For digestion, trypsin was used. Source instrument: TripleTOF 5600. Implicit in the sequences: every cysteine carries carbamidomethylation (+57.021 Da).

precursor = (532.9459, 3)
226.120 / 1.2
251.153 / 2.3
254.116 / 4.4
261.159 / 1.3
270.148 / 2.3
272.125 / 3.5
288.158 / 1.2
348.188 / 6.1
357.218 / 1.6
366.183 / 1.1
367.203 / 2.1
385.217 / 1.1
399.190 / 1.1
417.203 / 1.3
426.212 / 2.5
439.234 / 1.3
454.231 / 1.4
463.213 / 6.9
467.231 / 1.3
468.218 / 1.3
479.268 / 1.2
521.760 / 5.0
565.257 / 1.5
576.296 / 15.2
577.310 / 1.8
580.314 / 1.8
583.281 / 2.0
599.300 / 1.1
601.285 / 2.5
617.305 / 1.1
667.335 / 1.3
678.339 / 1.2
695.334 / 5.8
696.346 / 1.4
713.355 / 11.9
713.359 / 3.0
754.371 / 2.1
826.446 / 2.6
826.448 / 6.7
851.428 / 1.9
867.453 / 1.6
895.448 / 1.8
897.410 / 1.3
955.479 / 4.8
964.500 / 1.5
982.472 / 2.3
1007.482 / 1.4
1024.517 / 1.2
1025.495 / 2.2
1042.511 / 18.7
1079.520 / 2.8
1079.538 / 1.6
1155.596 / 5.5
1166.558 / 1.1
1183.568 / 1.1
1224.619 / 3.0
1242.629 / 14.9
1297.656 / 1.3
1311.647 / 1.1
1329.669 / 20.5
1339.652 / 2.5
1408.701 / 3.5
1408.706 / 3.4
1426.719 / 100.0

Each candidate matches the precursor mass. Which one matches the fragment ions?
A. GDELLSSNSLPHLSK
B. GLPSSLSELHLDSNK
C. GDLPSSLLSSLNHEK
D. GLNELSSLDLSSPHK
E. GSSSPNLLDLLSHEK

GLPSSLSELHLDSNK, option B. Compare the matched b and y ions: 0 for A, 13 for B, 0 for C, 1 for D and 0 for E.

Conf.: 99%
Peak labels: y(2) (261.159); int(PSS) (272.125); y(3) (348.188); y(4) (463.213); y(9) 2+ (521.760); y(5) (576.296); int(PSSLSE) (601.285); y(6)-H2O (695.334); y(6) (713.359); y(7) (826.446); y(8) (955.479); y(9)-H2O (1024.517); y(9)-NH3 (1025.495); y(9) (1042.511); y(10) (1155.596); y(11)-H2O (1224.619); y(11) (1242.629); y(12)-H2O (1311.647); y(12) (1329.669); y(13)-H2O (1408.706); y(13) (1426.719)